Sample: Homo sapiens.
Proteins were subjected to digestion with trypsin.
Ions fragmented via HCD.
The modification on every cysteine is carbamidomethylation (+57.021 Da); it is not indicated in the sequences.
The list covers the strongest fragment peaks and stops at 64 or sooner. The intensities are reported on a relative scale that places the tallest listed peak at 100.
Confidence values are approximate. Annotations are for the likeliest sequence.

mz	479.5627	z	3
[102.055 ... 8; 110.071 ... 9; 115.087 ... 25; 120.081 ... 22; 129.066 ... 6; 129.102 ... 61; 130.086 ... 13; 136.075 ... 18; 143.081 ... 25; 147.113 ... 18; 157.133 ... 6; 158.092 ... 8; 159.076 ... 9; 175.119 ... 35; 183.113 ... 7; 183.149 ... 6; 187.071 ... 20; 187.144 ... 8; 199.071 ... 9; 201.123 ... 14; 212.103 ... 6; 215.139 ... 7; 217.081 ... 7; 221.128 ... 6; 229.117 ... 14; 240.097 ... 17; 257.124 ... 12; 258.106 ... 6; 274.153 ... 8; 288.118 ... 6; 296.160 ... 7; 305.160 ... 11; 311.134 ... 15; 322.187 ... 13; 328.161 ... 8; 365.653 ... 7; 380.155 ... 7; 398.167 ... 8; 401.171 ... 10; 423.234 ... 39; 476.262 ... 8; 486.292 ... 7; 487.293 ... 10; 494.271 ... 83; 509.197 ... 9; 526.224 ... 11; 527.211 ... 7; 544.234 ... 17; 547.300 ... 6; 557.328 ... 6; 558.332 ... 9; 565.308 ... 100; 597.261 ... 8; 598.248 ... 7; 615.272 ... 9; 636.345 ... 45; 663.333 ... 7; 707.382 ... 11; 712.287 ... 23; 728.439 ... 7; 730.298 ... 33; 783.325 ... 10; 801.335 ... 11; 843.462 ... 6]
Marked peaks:
102.055  imm(E)
115.087  AA-CO internal
120.081  imm(F)
143.081  AA internal
158.092  y1-NH3
159.076  AS internal
175.119  y1
187.071  AD internal
199.071  SE-H2O internal
217.081  SE internal
240.097  b2-NH3
257.124  b2
258.106  ADA internal
274.153  y5-H2O^2+
288.118  ASE internal
305.160  y2-NH3
311.134  b3-NH3
322.187  y2
328.161  b3
398.167  b4-NH3
423.234  y3
476.262  y4-H2O
494.271  y4
526.224  b5-H2O
527.211  b5-NH3
544.234  b5
547.300  y5-H2O
565.308  y5
597.261  b6-H2O
598.248  b6-NH3
615.272  b6
636.345  y6
707.382  y7
712.287  b7-H2O
730.298  b7
783.325  b8-H2O
801.335  b8
Possible sequences:
- QQASEADAAAATFR (0.99)
Formula: C59H93N19O23
Theoretical neutral mass: 1435.6692 Da
Error: -2.0 ppm
Explained intensity: 71%
Bond coverage: 11 of 13
Observed mass: 1435.666 Da